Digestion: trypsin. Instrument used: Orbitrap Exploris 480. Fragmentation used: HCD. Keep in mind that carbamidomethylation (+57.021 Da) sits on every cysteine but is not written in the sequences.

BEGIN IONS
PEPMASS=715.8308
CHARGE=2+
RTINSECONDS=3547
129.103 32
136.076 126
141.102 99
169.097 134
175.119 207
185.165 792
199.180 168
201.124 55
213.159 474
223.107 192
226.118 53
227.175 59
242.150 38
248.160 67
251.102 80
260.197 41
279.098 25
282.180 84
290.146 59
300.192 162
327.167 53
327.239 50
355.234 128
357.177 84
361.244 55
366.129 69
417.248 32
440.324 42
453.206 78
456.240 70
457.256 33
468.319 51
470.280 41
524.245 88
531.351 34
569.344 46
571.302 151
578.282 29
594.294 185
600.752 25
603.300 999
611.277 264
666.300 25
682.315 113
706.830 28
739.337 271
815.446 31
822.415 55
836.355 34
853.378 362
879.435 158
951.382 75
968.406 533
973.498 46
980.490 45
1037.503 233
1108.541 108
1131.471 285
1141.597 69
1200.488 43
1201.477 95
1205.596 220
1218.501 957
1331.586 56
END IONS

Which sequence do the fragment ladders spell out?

Precursor at m/z 715.8308 and 2+, hence neutral mass 1429.647 Da.

Reading the y ions from the C-terminus, with water plus a proton (19.018) as the start:
y1 175.119: +156.101 = R
y2 290.146: +115.027 = D
y3 453.206: +163.060 = Y
y4 524.245: +71.039 = A
y5 611.277: +87.032 = S
y6 682.315: +71.038 = A
y7 739.337: +57.022 = G
y8 853.378: +114.041 = N
y9 968.406: +115.028 = D
y10 1131.471: +163.065 = Y
y11 1218.501: +87.030 = S
y12 1331.586: +113.085 = L/I
Spacing between the final y ion and MH+: 99.07 = V

For the b series, read from the N-terminus and start from a proton (1.007):
b2 213.159: +212.152 = a gap that could be L/I + V
b3 300.192: +87.033 = S
b5 578.282: +278.090 = a gap that could be D + Y, or F + M, or M + M(+15.99)

We match the spectrum to VLSYDNGASAYDR, calculated mass 1429.647 Da. Caveat: nothing in these steps tells L from I.

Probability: 99%
Labelled peaks: 136.076 = imm. Y; 175.119 = y1; 185.165 = a2; 201.124 = int LS; 213.159 = b2; 223.107 = int SY-CO; 251.102 = int SY; 279.098 = int YD; 282.180 = b3-H2O; 290.146 = y2; 300.192 = b3; 366.129 = int SYD; 453.206 = y3; 524.245 = y4; 578.282 = b5; 600.752 = y11-H2O^2+; 611.277 = y5; 666.300 = y12^2+; 682.315 = y6; 706.830 = prec-H2O^2+; 739.337 = y7; 836.355 = y8-NH3; 853.378 = y8; 951.382 = y9-NH3; 968.406 = y9; 1131.471 = y10; 1200.488 = y11-H2O; 1201.477 = y11-NH3; 1218.501 = y11; 1331.586 = y12
Further peaks fit a co-eluting peptide: LIPAGTGGTM[+15.9949]TQIR/2 at m/z 716.39, with 227.175 = b2; 822.415 = y7; 879.435 = y8; 1037.503 = y10; 1108.541 = y11; 1205.596 = y12